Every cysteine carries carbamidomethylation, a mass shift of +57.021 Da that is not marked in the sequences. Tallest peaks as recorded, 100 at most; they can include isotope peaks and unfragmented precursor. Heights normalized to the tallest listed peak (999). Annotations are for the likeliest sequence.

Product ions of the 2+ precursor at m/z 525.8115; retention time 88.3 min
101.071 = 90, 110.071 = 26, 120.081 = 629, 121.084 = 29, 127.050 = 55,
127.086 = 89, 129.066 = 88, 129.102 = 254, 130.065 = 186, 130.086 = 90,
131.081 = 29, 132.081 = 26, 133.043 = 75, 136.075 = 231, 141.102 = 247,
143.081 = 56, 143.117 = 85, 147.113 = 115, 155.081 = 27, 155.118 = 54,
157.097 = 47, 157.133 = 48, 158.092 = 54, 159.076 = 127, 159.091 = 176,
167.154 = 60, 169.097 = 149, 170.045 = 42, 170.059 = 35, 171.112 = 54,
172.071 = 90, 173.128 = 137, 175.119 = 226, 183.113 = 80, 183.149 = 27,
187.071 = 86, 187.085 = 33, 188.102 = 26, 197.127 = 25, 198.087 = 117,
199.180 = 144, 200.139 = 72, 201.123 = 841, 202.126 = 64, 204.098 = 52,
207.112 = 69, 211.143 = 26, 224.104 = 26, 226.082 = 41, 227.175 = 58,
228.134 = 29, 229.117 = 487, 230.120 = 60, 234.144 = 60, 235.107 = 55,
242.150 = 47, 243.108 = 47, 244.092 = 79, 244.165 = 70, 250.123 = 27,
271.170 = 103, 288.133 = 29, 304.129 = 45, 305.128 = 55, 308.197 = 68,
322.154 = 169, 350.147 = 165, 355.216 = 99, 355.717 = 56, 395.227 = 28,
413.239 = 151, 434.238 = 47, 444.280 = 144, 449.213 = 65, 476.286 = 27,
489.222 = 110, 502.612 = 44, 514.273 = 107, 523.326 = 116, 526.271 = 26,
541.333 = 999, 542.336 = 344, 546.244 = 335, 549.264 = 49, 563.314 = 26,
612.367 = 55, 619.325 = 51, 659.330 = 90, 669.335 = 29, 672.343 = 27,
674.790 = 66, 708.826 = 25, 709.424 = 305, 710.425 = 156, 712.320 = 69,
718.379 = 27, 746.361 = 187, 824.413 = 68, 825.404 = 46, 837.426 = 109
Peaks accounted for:
129.102	y1-H2O+
130.086	y1-NH3+
147.113	y1+
201.123	a2+
202.126	a2+ iso1
229.117	b2+
230.120	b2+ iso1
234.144	y2+
271.170	y5++
308.197	internal PPL
355.216	y7++
355.717	y7++ iso1
395.227	internal PPLS
444.280	y4+
476.286	internal PAPPL
523.326	y5-H2O+
541.333	y5+
542.336	y5+ iso1
563.314	internal PAPPLS
612.367	y6+
709.424	y7+
710.425	y7+ iso1
Best hit: DLIPAPPLSK
Assignment confidence: firm
Other possibilities: -
Calculated mass: 1049.6121 Da
Precursor mass error: -3.5 ppm
Matched intensity: 40%
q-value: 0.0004
Species: Homo sapiens
Termini: one end was not made by the enzyme
Order not fixed by the main ion series: D1-L2, P7-L8

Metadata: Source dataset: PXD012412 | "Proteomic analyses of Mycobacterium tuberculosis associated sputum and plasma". Species in the dataset: Mycobacterium tuberculosis and Homo sapiens. Recorded for this sample: extract: FASP tryptic digest. The protein sample was treated with trypsin for digestion. Fragment spectra were generated by HCD and measured on Q Exactive.